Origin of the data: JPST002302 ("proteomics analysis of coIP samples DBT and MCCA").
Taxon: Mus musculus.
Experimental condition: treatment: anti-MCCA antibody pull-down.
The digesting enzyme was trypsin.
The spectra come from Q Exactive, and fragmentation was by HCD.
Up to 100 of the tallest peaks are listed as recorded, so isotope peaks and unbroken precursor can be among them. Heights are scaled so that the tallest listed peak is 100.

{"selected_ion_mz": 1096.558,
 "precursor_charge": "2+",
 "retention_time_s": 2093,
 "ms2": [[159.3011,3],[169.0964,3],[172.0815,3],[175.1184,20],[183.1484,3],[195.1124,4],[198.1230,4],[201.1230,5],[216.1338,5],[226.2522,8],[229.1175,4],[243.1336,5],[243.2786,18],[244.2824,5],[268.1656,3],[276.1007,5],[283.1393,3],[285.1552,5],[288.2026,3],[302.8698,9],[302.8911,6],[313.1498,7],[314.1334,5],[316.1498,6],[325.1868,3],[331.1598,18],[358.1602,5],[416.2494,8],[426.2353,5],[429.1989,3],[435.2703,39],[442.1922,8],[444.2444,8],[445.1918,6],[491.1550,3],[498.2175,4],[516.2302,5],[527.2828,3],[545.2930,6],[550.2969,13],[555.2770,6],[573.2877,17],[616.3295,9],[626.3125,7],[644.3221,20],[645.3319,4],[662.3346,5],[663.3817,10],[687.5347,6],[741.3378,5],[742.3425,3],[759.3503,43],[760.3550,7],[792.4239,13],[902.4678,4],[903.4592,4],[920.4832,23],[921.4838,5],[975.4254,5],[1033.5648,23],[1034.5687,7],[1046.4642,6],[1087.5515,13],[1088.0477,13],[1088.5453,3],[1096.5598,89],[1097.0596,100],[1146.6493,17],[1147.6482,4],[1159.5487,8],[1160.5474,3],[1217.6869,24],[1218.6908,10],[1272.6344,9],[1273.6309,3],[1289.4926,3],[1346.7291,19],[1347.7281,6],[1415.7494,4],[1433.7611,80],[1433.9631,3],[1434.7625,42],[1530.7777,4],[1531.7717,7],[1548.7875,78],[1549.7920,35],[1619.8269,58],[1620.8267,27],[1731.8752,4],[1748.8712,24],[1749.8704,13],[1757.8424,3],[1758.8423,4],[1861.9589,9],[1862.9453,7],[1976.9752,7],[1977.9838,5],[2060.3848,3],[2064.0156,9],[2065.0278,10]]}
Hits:
- KSDLEAN(deam)SEALIQEIDFLR (prob. 0.99)
Mods: deamidation on N7; Share of listed intensity explained: 89%; Backbone bonds with an ion: 18 of 18; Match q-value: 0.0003
Assigned peaks: 175.12 (y1), 198.12 (b2-H2O), 201.12 (DL-CO internal), 216.13 (b2), 229.12 (DL internal), 243.13 (LE internal), 288.20 (y2), 313.15 (b3-H2O), 314.13 (b3-NH3), 316.15 (SDL internal), 331.16 (b3), 358.16 (DLE internal), 416.25 (a4), 426.24 (b4-H2O), 429.20 (DLEA internal), 435.27 (y3), 444.24 (b4), 445.19 (SDLE internal), 545.29 (a5), 550.30 (y4), 555.28 (b5-H2O), 573.29 (b5), 616.33 (a6), 626.31 (b6-H2O), 644.32 (b6), 663.38 (y5), 741.34 (b7-H2O), 742.34 (b7-H2O iso1), 759.35 (b7), 760.36 (b7 iso1), 792.42 (y6), 902.47 (y7-H2O), 903.46 (y7-NH3), 920.48 (y7), 921.48 (y7 iso1), 975.43 (b9), 1033.56 (y8), 1034.57 (y8 iso1), 1046.46 (b10), 1087.55 (precursor-H2O^2), 1088.05 (precursor-H2O^2 iso1), 1088.55 (precursor-H2O^2 iso2), 1096.56 (precursor^2), 1097.06 (precursor^2 iso1), 1146.65 (y9), 1147.65 (y9 iso1), 1159.55 (b11), 1160.55 (b11 iso1), 1217.69 (y10), 1218.69 (y10 iso1), 1272.63 (b12), 1273.63 (b12 iso1), 1346.73 (y11), 1347.73 (y11 iso1), 1415.75 (y12-H2O), 1433.76 (y12), 1434.76 (y12 iso1), 1530.78 (y13-H2O), 1531.77 (y13-NH3), 1548.79 (y13), 1549.79 (y13 iso1), 1619.83 (y14), 1620.83 (y14 iso1), 1748.87 (y15), 1749.87 (y15 iso1), 1757.84 (b16), 1758.84 (b16 iso1), 1861.96 (y16), 1976.98 (y17), 1977.98 (y17 iso1), 2064.02 (y18), 2065.03 (y18 iso1)